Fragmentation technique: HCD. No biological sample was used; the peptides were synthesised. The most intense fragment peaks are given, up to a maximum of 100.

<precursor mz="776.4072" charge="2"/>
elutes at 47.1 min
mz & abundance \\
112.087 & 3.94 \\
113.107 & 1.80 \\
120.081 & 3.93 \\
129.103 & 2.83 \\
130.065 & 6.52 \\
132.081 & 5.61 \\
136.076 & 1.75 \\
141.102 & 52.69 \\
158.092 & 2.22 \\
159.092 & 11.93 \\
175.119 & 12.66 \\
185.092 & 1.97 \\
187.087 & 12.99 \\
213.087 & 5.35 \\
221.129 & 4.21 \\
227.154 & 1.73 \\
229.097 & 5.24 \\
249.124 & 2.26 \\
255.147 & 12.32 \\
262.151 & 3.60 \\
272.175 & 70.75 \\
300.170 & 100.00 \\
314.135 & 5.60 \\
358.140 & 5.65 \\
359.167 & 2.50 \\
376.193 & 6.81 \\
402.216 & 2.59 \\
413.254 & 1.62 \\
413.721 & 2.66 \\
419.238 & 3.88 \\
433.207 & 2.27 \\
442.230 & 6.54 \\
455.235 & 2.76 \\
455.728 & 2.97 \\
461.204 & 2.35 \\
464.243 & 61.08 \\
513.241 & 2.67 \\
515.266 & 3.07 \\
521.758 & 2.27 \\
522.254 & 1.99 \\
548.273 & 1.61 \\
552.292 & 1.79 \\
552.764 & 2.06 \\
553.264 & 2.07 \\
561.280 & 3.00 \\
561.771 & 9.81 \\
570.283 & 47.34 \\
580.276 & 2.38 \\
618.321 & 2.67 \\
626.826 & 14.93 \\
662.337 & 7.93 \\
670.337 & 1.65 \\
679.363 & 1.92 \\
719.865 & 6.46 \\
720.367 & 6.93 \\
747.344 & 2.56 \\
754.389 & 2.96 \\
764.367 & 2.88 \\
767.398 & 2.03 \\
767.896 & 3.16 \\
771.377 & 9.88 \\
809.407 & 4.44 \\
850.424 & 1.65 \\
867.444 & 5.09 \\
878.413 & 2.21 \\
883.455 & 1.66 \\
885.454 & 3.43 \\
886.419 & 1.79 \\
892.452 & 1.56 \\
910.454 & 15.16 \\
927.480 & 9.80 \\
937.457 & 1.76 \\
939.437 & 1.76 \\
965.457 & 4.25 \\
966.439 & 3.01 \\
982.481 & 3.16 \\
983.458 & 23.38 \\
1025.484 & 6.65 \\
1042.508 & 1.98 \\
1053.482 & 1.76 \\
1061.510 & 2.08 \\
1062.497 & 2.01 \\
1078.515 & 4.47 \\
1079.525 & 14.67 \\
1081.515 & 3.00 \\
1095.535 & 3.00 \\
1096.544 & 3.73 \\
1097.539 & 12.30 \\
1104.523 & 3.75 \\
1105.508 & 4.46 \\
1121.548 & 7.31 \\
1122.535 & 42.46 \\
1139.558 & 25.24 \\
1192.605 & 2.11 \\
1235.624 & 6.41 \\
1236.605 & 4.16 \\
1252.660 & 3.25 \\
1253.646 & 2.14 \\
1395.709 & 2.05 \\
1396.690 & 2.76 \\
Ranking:
1. IWIPDTFFRNSR, near certain
Mods: none
Chemical formula: C73H106N20O18
Theoretical neutral mass: 1550.7994 Da
Error: +0.3 ppm
Order not shown by the fragments: F8-R9
Peak assignments: {"112.087": "immonium R-17", "120.081": "immonium F", "158.092": "y1-17", "159.092": "immonium W", "175.119": "y1", "185.092": "internal-PD-28", "213.087": "internal-PD", "221.129": "internal-TF-28", "249.124": "internal-TF", "262.151": "y2", "272.175": "a2", "300.170": "b2", "314.135": "internal-PDT", "359.167": "y3-17", "376.193": "y3", "413.254": "b3", "413.721": "y6^2", "455.235": "y7-18^2", "455.728": "y7-17^2", "461.204": "internal-PDTF", "464.243": "y7^2", "513.241": "y8-17^2", "515.266": "y4-17", "521.758": "y8^2", "552.292": "internal-TFFR", "561.280": "y9-18^2", "561.771": "y9-17^2", "570.283": "y9^2", "626.826": "y10^2", "662.337": "y5-17", "679.363": "y5", "719.865": "y11^2", "720.367": "y11^2 isotope", "764.367": "internal-PDTFFR", "767.398": "precursor-18^2", "767.896": "precursor-17^2", "809.407": "y6-17", "910.454": "y7-17", "927.480": "y7", "1025.484": "y8-17", "1042.508": "y8", "1121.548": "y9-18", "1122.535": "y9-17", "1139.558": "y9", "1235.624": "y10-17"}